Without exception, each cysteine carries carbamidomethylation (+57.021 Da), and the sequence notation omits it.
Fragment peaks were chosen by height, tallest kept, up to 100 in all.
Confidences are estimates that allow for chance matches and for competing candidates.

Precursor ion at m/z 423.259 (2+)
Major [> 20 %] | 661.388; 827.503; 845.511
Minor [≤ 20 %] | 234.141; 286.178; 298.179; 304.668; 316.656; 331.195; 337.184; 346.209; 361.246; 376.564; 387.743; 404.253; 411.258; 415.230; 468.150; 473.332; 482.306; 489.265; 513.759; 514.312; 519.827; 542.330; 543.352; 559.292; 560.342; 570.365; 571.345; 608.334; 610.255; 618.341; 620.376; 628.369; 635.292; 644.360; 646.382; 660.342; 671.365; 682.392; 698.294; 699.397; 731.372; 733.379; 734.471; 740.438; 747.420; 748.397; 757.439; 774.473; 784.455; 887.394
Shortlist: {"AITK[hydroxyisobutyryl]AQK": 0.45, "ALTK[hydroxyisobutyryl]AQK": 0.45}
Ion assignments under the best match:
286.18  b3
331.20  y5²⁺
346.21  y3
387.74  y6²⁺
482.31  b4-H2O
542.33  y4-H2O
543.35  a5
560.34  y4
571.35  b5
644.36  y5-NH3
661.39  y5
699.40  b6
757.44  y6-NH3
774.47  y6
845.51  p

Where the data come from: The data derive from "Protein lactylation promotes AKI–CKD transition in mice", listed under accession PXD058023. The origin of the sample is Mus musculus. Experimental condition: material: kidney. The protease used was trypsin. Mass spectrometer used: timsTOF Pro. Multiply charged fragments may be listed at their singly charged m/z, since the data were charge-deconvoluted.